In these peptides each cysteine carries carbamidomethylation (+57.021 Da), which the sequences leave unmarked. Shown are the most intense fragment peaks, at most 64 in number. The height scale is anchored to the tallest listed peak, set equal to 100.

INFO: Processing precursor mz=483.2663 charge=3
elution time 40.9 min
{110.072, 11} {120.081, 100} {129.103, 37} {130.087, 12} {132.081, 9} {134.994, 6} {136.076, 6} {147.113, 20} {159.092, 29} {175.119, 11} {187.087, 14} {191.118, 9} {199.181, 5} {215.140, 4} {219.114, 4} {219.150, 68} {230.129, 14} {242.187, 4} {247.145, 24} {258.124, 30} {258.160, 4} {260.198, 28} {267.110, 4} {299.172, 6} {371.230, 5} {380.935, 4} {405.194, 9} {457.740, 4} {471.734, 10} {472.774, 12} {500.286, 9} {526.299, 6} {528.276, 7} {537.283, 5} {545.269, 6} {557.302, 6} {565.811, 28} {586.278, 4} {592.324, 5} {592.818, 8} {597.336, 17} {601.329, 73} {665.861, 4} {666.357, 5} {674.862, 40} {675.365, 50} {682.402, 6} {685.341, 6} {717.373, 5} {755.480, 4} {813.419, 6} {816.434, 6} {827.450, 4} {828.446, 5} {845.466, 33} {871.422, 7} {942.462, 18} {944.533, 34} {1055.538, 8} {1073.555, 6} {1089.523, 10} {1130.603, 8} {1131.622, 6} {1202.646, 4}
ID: VFAWVYRHELK (0.99)
Mods: none
Formula: C71H102N18O15
Theoretical neutral mass: 1446.7772 Da
Precursor mass error: -0.1 ppm
Backbone bonds with an ion: 9 of 10
Source protein: Protein FAM43A (FAM43A, Q8N2R8)
Position in protein: 152-162
Taxon: Homo sapiens
Neutral mass: 1446.777 Da
Stretches of unproven order: H8-E9
Fragment ions: 120.081 [imm F]; 601.329 [y9²⁺]; 219.150 [a2]; 675.365 [y10²⁺ iso1]; 674.862 [y10²⁺]; 129.103 [y1-H2O]; 944.533 [y7]; 845.466 [y6]; 258.124 [int(AW)]; 159.092 [imm W]; 260.198 [y2]; 565.811 [y8²⁺]; 247.145 [b2]; 147.113 [y1]; 230.129 [int(AW-CO)]; 130.087 [y1-NH3]; 472.774 [y7²⁺]; 110.072 [imm H]; 405.194 [int(FAW)]; 191.118 [int(FA-CO)]; 592.818 [y9-NH3²⁺]; 557.302 [y8-NH3²⁺]; 526.299 [y4]; 136.076 [imm Y]; 682.402 [y5]; 828.446 [y6-NH3]; 371.230 [y3-H2O]; 666.357 [y10-H2O²⁺ iso1]; 592.324 [y9-H2O²⁺]; 827.450 [y6-H2O]; 665.861 [y10-H2O²⁺]; 242.187 [y2-H2O]; 219.114 [int(FA)]; 586.278 [int(YRHE)]; 267.110 [int(HE)]

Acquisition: Organism: Homo sapiens. The peptides come from proteins digested with trypsin. Peptide fragmentation: HCD.